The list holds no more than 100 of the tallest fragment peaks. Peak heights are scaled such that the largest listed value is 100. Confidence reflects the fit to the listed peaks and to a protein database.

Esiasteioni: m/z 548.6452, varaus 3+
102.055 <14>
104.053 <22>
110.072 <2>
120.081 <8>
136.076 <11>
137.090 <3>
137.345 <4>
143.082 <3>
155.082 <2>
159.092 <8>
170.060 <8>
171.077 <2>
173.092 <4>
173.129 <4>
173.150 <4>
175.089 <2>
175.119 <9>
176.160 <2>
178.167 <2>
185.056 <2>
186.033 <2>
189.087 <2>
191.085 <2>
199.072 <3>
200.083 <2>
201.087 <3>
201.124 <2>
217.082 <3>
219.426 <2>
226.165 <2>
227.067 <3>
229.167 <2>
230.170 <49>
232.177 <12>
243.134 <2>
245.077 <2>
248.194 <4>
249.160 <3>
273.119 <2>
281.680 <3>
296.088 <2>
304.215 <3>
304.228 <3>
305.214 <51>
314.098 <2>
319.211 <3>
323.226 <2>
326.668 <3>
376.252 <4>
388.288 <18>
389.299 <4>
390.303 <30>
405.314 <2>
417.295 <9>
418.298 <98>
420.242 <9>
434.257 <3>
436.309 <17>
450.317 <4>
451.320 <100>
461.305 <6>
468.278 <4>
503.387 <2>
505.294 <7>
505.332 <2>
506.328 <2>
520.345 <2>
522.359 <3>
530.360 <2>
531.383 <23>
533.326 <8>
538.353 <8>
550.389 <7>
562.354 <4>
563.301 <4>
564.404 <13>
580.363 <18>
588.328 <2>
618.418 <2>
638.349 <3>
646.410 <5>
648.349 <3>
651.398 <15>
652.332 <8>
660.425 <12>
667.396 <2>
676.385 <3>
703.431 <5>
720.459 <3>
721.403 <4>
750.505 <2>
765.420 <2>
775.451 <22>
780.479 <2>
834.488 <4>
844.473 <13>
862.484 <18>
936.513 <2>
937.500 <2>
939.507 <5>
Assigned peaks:
- 451.320: y1
- 418.298: b1
- 305.214: intact tag
- 390.303: a1
- 531.383: b2
- 104.053: immonium M
- 775.451: b4
- 862.484: b5
- 580.363: y2
- 651.398: y3
- 102.055: immonium E
- 844.473: b5-H2O
- 660.425: b3
- 834.488: a5
- 562.354: y2-H2O
- 173.092: AE-CO internal
- 201.087: AE internal
- 281.680: y2-H2O²⁺
- 217.082: ED-CO internal
- 227.067: ED-H2O internal
- 245.077: ED internal
- 243.134: LE internal
- 226.165: y1²⁺
- 765.420: y4-NH3
- 503.387: a2
Potential peptides:
1) [TMTpro]-LLEDSMAEK[TMTpro] - 99%
Mods: a TMTpro tag on the N-terminus and a TMTpro tag on K9
Calculated monoisotopic mass: 1642.9097 Da
Error: +2.5 ppm
Matched intensity: 56%
Measured neutral mass: 1642.914 Da

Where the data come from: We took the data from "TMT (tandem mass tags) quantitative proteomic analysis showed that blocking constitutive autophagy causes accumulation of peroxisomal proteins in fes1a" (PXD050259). Organism of origin: Arabidopsis thaliana. Sample details: material: seedlings; medium: MS solid medium. Digest: trypsin. Recorded with HCD fragmentation (instrument: Q Exactive HF).